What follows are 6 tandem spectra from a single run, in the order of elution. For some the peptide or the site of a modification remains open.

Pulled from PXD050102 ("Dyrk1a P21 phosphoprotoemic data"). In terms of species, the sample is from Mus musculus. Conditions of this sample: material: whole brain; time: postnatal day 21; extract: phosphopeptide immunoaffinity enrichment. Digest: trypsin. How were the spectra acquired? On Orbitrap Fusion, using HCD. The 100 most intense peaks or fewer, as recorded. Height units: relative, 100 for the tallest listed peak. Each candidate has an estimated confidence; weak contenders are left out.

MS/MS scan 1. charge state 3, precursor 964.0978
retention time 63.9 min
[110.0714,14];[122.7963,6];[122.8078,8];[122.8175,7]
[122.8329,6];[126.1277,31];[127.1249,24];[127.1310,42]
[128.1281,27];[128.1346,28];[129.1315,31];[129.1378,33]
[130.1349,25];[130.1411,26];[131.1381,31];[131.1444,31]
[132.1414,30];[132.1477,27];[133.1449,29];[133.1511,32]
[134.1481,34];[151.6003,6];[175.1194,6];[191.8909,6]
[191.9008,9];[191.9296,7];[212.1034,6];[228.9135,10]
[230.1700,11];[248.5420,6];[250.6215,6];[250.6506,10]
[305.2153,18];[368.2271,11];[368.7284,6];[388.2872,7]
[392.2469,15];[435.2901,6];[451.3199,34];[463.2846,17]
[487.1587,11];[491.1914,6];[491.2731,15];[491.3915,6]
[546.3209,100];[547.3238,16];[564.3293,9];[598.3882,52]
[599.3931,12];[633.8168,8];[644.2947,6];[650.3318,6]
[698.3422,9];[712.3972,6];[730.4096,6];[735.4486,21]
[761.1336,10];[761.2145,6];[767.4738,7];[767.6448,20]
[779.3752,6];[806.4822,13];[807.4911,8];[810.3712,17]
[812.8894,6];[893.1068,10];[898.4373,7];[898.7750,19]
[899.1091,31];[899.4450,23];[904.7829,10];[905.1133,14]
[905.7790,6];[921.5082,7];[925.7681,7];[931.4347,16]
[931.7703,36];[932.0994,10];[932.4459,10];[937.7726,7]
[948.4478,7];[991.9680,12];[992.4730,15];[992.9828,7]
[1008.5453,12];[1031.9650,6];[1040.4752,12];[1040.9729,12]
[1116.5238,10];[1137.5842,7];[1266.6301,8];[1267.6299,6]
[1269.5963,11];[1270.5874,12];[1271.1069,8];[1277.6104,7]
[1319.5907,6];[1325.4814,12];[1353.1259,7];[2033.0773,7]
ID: (tmtpro)-SAT(ph)PS(ph)PSSSTQEEESDAHFK(tmtpro) (uncertain, 50%) / (tmtpro)-SAT(ph)PSPSSS(ph)TQEEESDAHFK(tmtpro) (outside chance, 20%) / (tmtpro)-SAT(ph)PSPSS(ph)STQEEESDAHFK(tmtpro) (outside chance, 15%) / (tmtpro)-SAT(ph)PSPS(ph)SSTQEEESDAHFK(tmtpro) (outside chance, 5%)
The fragments leave the site open.
Neutral mass: 2889.272 Da
Fragment ions for the first candidate: 451.3199 y1 +K(tmtpro); 598.3882 y2 +F; 735.4486 y3 +H; 368.2271 y3^2+; 806.4822 y4 +A; 921.5082 y5 +D; 1008.5453 y6 +S; 1137.5842 y7 +E; 1266.6301 y8 +E; 633.8168 y8^2+; 698.3422 y9^2+ +E; 812.8894 y11^2+ +TQ; 991.9680 y15^2+; 392.2469 b1 +(tmtpro)-S; 463.2846 b2 +A; 644.2947 b3 +T(ph); 546.3209 b3-H3PO4; 810.3712 b5-H3PO4; 435.2901 a2; 931.4347 precursor-H3PO4^3+; 110.0714 Imm-H; 305.2153 intact tag; 126.1277 reporter; 127.1249 reporter; 127.1310 reporter; 128.1281 reporter; 128.1346 reporter; 129.1315 reporter; 129.1378 reporter; 130.1349 reporter; 130.1411 reporter; 131.1381 reporter; 131.1444 reporter; 132.1414 reporter; 132.1477 reporter; 133.1449 reporter; 133.1511 reporter; 134.1481 reporter; 368.7284 y3^2+ 13C; 547.3238 b3-H3PO4 13C; 599.3931 y2 13C; 807.4911 y4 13C; 931.7703 precursor-H3PO4^3+ 13C; 932.0994 precursor-H3PO4^3+ 13C2; 992.4730 y15^2+ 13C; 992.9828 y15^2+ 13C2; 1267.6299 y8 13C

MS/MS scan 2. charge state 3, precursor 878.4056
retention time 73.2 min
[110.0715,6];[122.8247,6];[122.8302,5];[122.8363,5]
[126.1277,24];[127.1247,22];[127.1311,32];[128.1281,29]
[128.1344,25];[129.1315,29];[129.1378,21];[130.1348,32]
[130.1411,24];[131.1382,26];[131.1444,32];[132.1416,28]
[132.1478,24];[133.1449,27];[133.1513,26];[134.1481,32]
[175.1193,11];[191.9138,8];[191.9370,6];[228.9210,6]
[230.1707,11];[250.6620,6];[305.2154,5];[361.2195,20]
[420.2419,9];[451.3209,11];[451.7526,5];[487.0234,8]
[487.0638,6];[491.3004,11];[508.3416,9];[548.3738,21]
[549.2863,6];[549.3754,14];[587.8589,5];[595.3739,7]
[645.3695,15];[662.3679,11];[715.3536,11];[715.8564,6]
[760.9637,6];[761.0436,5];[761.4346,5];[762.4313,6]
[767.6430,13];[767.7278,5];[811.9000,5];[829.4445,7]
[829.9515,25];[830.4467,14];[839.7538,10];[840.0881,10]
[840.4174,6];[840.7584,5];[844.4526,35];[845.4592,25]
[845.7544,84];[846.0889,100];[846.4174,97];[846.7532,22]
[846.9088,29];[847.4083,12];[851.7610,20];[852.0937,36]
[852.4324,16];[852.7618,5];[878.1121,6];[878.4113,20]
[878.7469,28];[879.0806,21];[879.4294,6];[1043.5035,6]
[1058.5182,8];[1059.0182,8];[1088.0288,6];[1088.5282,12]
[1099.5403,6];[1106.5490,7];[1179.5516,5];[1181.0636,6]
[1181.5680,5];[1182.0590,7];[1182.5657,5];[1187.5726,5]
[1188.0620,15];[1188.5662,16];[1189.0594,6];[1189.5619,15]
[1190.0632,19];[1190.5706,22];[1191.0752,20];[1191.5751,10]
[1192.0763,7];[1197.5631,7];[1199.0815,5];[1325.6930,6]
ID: (tmtpro)-DELSLEDSSRGES(ph)PVTADVSR (probable, 90%)
Chemical formula: C98[13C]7H175N28[15N]2O46P
Monoisotopic mass: 2632.2190 Da
Precursor mass error: -9.1 ppm
Explained intensity: 63%
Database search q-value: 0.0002
Neutral mass: 2632.195 Da
Fragment ions: 175.1193 y1 +R; 361.2195 y3 +VS; 844.4526 y8; 420.2419 b1 +(tmtpro)-D; 549.2863 b2 +E; 662.3679 b3 +L; 1106.5490 b7; 811.9000 b12^2+; 1099.5403 y11-H3PO4; 715.3536 y14-H3PO4^2+; 1058.5182 y20-H3PO4^2+; 1088.0288 b18-H3PO4^2+; 1181.0636 b20-H3PO4^2+; 845.7544 precursor-H3PO4^3+; 878.4113 precursor^3+; 305.2154 intact tag; 126.1277 reporter; 127.1247 reporter; 127.1311 reporter; 128.1281 reporter; 128.1344 reporter; 129.1315 reporter; 129.1378 reporter; 130.1348 reporter; 130.1411 reporter; 131.1382 reporter; 131.1444 reporter; 132.1416 reporter; 132.1478 reporter; 133.1449 reporter; 133.1513 reporter; 134.1481 reporter; 715.8564 y14-H3PO4^2+ 13C; 845.4592 y8 13C; 846.0889 precursor-H3PO4^3+ 13C; 846.4174 precursor-H3PO4^3+ 13C2; 846.7532 precursor-H3PO4^3+ 13C3; 878.7469 precursor^3+ 13C; 879.0806 precursor^3+ 13C2; 1059.0182 y20-H3PO4^2+ 13C; 1088.5282 b18-H3PO4^2+ 13C; 1181.5680 b20-H3PO4^2+ 13C

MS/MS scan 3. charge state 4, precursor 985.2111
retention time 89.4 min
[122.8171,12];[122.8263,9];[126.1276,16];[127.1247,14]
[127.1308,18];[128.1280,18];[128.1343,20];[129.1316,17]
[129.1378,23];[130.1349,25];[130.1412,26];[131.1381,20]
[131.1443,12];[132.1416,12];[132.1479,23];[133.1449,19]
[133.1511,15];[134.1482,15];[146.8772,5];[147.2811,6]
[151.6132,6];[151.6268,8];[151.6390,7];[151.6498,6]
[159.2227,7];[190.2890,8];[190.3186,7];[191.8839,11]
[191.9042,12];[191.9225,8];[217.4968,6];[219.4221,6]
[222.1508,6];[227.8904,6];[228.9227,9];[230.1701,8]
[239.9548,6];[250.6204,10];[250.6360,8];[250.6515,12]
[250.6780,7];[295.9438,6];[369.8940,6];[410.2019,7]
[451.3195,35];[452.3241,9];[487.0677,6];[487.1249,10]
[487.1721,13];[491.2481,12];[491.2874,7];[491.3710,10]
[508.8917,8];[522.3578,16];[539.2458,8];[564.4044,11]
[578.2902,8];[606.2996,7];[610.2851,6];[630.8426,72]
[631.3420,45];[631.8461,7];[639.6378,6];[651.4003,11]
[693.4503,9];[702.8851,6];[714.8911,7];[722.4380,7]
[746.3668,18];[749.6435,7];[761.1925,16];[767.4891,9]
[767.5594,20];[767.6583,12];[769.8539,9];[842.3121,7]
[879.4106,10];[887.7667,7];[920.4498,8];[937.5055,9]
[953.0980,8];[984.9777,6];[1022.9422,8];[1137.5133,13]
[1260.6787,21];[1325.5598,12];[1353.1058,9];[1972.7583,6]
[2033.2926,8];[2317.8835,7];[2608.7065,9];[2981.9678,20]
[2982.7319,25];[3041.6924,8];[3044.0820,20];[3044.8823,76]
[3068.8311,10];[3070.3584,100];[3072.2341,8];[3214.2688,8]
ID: (tmtpro)-GEGES(ph)PPVNGTDEAAGATGDAIEPAPPSQEAEAK(tmtpro) (probable, 90%)
Chemical formula: C150[13C]14H260N39[15N]4O66P
Monoisotopic mass: 3936.8399 Da
Precursor mass error: -6.3 ppm
Explained intensity: 50%
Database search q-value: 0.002
Neutral mass: 3936.815 Da
Fragment ions: 451.3195 y1 +K(tmtpro); 522.3578 y2 +A; 651.4003 y3 +E; 722.4380 y4 +A; 1260.6787 y9; 630.8426 y9^2+; 714.8911 y11^2+ +PA; 1137.5133 b8; 746.3668 b5-H3PO4; 3070.3584 b29-NH3; 410.2019 internal PPSQ; 539.2458 internal PPSQE; 578.2902 internal PAPPSQ; 610.2851 internal PPSQEA; 126.1276 reporter; 127.1247 reporter; 127.1308 reporter; 128.1280 reporter; 128.1343 reporter; 129.1316 reporter; 129.1378 reporter; 130.1349 reporter; 130.1412 reporter; 131.1381 reporter; 131.1443 reporter; 132.1416 reporter; 132.1479 reporter; 133.1449 reporter; 133.1511 reporter; 134.1482 reporter; 452.3241 y1 13C; 631.3420 y9^2+ 13C; 631.8461 y9^2+ 13C2

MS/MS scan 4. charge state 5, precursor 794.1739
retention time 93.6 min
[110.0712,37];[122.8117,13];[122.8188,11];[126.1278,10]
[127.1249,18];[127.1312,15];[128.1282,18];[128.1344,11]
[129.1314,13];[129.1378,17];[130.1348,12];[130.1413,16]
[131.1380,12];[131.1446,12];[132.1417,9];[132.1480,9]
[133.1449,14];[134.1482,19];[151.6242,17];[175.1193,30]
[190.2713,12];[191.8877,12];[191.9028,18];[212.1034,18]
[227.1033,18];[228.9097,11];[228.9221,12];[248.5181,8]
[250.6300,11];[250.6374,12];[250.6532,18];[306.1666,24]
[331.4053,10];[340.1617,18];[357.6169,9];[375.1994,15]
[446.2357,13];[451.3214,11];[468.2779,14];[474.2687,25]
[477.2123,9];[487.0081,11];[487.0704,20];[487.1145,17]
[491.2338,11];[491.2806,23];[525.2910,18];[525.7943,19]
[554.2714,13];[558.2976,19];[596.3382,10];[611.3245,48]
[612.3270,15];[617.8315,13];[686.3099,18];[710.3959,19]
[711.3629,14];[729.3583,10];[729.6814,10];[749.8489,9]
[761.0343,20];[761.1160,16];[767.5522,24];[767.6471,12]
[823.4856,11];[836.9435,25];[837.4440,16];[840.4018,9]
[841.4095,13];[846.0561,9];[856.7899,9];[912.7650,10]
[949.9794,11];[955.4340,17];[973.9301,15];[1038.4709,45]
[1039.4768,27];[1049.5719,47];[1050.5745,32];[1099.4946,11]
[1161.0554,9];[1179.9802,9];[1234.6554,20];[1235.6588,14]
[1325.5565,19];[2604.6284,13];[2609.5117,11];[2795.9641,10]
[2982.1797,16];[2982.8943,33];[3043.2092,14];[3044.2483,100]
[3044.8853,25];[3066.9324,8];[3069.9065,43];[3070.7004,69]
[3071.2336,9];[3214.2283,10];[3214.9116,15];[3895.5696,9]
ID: (tmtpro)-YQDEDT(ph)PPLEHS(ph)PAHLPNQVNAPELVHVAER (secure, 99%)
Chemical formula: C161[13C]7H259N45[15N]2O60P2
Monoisotopic mass: 3965.8311 Da
Precursor mass error: +0.5 ppm
Explained intensity: 47%
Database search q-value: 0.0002
Neutral mass: 3965.833 Da
Fragment ions: 175.1193 y1 +R; 375.1994 y3 +AE; 474.2687 y4 +V; 611.3245 y5 +H; 306.1666 y5^2+; 710.3959 y6 +V; 823.4856 y7 +L; 1049.5719 y9 +PE; 525.2910 y9^2+; 1234.6554 y11 +NA; 617.8315 y11^2+; 836.9435 y15^2+; 558.2976 y15^3+; 468.2779 b1 +(tmtpro)-Y; 596.3382 b2 +Q; 711.3629 b3 +D; 840.4018 b4 +E; 955.4340 b5 +D; 1038.4709 b6-H3PO4; 973.9301 b14-H3PO4^2+; 340.1617 internal PNQ; 110.0712 Imm-H; 126.1278 reporter; 127.1249 reporter; 127.1312 reporter; 128.1282 reporter; 128.1344 reporter; 129.1314 reporter; 129.1378 reporter; 130.1348 reporter; 130.1413 reporter; 131.1380 reporter; 131.1446 reporter; 132.1417 reporter; 132.1480 reporter; 133.1449 reporter; 134.1482 reporter; 525.7943 y9^2+ 13C; 612.3270 y5 13C; 837.4440 y15^2+ 13C; 1039.4768 b6-H3PO4 13C; 1050.5745 y9 13C; 1235.6588 y11 13C

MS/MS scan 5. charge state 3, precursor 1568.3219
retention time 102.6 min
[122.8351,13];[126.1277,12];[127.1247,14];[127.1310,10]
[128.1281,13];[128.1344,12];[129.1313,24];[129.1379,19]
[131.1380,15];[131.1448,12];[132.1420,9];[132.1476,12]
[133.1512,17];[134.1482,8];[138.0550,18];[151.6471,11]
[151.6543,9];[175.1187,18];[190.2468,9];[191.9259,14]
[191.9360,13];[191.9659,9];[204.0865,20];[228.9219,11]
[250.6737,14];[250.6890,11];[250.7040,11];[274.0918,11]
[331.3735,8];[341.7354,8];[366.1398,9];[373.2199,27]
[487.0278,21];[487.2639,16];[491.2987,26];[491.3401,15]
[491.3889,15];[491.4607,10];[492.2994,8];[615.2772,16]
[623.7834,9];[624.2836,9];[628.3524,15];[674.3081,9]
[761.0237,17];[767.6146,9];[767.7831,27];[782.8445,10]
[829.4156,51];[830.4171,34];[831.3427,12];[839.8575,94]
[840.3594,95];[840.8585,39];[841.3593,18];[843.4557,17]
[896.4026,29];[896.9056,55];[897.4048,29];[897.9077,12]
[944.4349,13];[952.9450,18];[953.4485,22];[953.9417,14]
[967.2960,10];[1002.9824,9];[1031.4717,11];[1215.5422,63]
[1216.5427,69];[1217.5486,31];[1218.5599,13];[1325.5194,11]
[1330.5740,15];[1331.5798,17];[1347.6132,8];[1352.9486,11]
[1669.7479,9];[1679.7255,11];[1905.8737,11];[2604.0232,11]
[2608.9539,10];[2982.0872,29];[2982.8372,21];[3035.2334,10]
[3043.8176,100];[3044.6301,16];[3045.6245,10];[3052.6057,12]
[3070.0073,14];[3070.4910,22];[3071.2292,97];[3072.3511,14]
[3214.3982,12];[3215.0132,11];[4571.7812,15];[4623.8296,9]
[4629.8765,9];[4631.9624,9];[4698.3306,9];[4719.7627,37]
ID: (tmtpro)-WHC(cam)ENSQTTDDILVAS(ph)AEC(cam)PSDDEDIDPC(cam)EPSSANPTR (uncertain, 50%) / (tmtpro)-WHC(cam)ENSQTTDDILVASAEC(cam)PS(ph)DDEDIDPC(cam)EPSSANPTR (uncertain, 40%)
The fragments leave the site open.
Neutral mass: 4701.944 Da
Fragment ions for the first candidate: 175.1187 y1 +R; 373.2199 y3 +PT; 487.2639 y4 +N; 829.4156 y8; 1215.5422 y11 +PC(cam)E; 1330.5740 y12 +D; 491.2987 b1 +(tmtpro)-W; 628.3524 b2 +H; 1031.4717 b5 +C(cam)EN; 623.7834 b7^2+ +SQ; 1347.6132 b8 +T; 674.3081 b8^2+; 839.8575 b11^2+ +TDD; 896.4026 b12^2+ +I; 952.9450 b13^2+ +L; 615.2772 b7-NH3^2+; 831.3427 b11-NH3^2+; 944.4349 b13-NH3^2+; 126.1277 reporter; 127.1247 reporter; 127.1310 reporter; 128.1281 reporter; 128.1344 reporter; 129.1313 reporter; 129.1379 reporter; 131.1380 reporter; 131.1448 reporter; 132.1420 reporter; 132.1476 reporter; 133.1512 reporter; 134.1482 reporter; 624.2836 b7^2+ 13C; 830.4171 y8 13C; 840.3594 b11^2+ 13C; 840.8585 b11^2+ 13C2; 841.3593 b11^2+ 13C3; 896.9056 b12^2+ 13C; 897.4048 b12^2+ 13C2; 897.9077 b12^2+ 13C3; 953.4485 b13^2+ 13C; 953.9417 b13^2+ 13C2; 1216.5427 y11 13C; 1217.5486 y11 13C2; 1218.5599 y11 13C3; 1331.5798 y12 13C

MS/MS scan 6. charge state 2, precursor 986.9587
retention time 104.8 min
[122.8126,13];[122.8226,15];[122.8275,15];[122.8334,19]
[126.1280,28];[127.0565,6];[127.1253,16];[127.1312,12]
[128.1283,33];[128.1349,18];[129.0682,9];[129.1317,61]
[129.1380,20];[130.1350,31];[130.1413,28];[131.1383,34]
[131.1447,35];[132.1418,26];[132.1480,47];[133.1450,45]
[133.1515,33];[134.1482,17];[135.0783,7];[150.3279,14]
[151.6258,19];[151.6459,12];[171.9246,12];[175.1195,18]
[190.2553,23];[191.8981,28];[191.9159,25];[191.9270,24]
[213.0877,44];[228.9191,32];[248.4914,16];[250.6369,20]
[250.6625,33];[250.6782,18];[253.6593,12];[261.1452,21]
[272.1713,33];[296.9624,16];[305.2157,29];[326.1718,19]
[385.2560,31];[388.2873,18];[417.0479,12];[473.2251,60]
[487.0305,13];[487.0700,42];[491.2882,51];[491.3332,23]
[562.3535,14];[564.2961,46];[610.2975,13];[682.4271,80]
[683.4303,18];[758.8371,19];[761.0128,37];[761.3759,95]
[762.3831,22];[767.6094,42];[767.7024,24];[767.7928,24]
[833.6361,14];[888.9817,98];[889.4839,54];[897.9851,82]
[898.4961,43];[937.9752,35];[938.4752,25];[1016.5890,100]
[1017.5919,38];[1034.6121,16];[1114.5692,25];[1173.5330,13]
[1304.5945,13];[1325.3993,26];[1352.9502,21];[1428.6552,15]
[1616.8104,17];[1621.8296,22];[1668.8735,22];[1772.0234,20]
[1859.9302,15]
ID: (tmtpro)-GSDGAS(ph)PPAS(ph)PSIIPR (probable, 90%)
Chemical formula: C72[13C]7H132N20[15N]2O32P2
Monoisotopic mass: 1971.9029 Da
Precursor mass error: -0.0 ppm
Explained intensity: 44%
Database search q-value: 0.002
Neutral mass: 1971.903 Da
Fragment ions: 175.1195 y1 +R; 272.1713 y2 +P; 385.2560 y3 +I; 682.4271 y6 +PSI; 1114.5692 y10; 564.2961 b3 +(tmtpro)-GSD; 1016.5890 y10-H3PO4; 761.3759 b6-H3PO4; 937.9752 precursor-H3PO4^2+; 305.2157 intact tag; 126.1280 reporter; 127.1253 reporter; 127.1312 reporter; 128.1283 reporter; 128.1349 reporter; 129.1317 reporter; 129.1380 reporter; 130.1350 reporter; 130.1413 reporter; 131.1383 reporter; 131.1447 reporter; 132.1418 reporter; 132.1480 reporter; 133.1450 reporter; 133.1515 reporter; 134.1482 reporter; 683.4303 y6 13C; 762.3831 b6-H3PO4 13C; 938.4752 precursor-H3PO4^2+ 13C; 1017.5919 y10-H3PO4 13C